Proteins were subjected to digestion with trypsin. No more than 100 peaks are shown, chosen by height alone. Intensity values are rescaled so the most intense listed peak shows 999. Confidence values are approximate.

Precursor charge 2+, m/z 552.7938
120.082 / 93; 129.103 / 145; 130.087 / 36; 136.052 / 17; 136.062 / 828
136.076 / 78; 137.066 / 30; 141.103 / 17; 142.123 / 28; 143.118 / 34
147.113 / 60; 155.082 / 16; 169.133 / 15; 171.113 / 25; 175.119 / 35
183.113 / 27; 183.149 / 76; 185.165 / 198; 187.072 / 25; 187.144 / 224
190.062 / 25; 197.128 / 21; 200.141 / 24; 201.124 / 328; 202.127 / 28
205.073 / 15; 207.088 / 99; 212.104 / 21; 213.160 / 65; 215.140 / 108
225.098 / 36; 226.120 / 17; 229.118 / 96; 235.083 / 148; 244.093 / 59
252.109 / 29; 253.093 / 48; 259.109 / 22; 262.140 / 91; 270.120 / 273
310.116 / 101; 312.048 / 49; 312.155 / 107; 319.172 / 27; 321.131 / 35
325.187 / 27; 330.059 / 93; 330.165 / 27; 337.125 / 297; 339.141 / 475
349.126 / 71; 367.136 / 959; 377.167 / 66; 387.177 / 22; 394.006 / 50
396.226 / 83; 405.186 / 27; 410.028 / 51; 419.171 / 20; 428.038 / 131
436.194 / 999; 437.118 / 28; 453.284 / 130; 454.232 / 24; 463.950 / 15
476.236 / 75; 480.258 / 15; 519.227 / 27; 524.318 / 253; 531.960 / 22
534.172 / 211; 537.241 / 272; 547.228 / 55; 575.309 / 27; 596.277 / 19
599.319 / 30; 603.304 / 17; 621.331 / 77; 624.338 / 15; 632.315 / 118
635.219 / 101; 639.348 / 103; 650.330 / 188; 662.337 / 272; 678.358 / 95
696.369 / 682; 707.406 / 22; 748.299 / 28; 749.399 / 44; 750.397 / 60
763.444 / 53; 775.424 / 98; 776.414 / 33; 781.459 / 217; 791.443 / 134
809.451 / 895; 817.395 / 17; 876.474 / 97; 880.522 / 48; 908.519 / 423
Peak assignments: 201.124 is a2 | 662.337 is y6 | 129.103 is y1-H2O | 312.155 is b3-H2O | 775.424 is y7 | 876.474 is y8 | 229.118 is b2 | 262.140 is y2 | 476.236 is y4 | 377.167 is y3 | 147.113 is y1 | 130.087 is y1-NH3 | 202.127 is a2 iso1 | 330.165 is b3 | 575.309 is y5
Top candidate: DLTISVVDDK
Confidence: very likely
Modified residues: none
Formula: C47H81N11O19
Mass error: +1.8 ppm
Share of listed intensity explained: 13%
Backbone bonds with an ion: 8 of 9
Measured neutral mass: 1103.573 Da